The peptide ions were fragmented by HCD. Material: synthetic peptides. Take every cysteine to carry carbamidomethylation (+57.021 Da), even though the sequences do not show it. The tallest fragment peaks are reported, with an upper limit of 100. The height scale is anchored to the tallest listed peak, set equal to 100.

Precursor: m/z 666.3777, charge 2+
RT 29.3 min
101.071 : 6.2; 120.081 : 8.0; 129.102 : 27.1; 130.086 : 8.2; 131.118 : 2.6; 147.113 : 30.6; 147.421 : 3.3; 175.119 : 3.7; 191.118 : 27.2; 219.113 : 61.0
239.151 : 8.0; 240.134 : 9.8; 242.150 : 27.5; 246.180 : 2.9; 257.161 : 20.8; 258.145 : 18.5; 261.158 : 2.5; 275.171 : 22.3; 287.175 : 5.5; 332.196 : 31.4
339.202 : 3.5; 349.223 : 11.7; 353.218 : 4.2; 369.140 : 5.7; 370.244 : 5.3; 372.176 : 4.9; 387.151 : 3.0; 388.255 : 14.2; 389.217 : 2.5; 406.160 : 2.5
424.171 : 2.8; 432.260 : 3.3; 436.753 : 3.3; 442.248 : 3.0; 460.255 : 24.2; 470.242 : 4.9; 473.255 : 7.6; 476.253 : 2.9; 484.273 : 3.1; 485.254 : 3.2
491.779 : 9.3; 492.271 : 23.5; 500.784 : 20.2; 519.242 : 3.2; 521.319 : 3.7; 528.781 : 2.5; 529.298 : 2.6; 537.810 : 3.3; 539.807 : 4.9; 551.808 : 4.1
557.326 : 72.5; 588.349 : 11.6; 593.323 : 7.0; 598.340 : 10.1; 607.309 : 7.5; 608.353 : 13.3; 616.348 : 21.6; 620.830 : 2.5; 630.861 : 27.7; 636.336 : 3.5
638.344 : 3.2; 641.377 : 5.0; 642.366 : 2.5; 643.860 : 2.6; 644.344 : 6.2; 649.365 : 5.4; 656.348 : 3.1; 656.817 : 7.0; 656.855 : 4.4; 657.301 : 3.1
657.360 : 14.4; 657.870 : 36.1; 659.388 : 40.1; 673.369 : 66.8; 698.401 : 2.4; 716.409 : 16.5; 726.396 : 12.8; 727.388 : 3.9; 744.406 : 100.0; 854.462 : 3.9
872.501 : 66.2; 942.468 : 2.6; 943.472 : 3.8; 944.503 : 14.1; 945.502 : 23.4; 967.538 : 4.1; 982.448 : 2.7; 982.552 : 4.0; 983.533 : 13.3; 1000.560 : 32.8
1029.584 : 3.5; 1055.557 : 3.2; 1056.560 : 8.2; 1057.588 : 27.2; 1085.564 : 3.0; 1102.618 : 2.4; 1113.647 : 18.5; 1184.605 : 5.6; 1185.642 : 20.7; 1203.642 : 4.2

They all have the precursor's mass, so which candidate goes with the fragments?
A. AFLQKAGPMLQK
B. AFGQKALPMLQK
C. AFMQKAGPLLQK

A, peptide AFLQKAGPMLQK.

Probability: 0.99
Fragment annotation:
101.071  Imm-Q
120.081  Imm-F
129.102  y(1)-H2O
130.086  y(1)-NH3
147.113  y(1)
191.118  a(2)
219.113  b(2)
242.150  int. LQ
257.161  y(2)-H2O
258.145  y(2)-NH3
261.158  int. FL
275.171  y(2)
332.196  b(3)
370.244  y(3)-H2O
388.255  y(3)
389.217  int. FLQ
432.260  a(4)
436.753  y(8)++
442.248  b(4)-H2O
460.255  b(4)
470.242  int. PMLQ
492.271  y(9)-NH3++
500.784  y(9)++
529.298  b(10)++
557.326  y(10)++
588.349  b(5)
593.323  b(11)++
616.348  y(5)
630.861  y(11)++
641.377  b(6)-H2O
642.366  b(6)-NH3
656.348  y(6)-NH3
657.870  parent-NH3++
659.388  b(6)
673.369  y(6)
698.401  b(7)-H2O
716.409  b(7)
744.406  y(7)
872.501  y(8)
944.503  b(9)
983.533  y(9)-NH3
1000.560  y(9)
1029.584  a(10)
1057.588  b(10)
1113.647  y(10)
1185.642  b(11)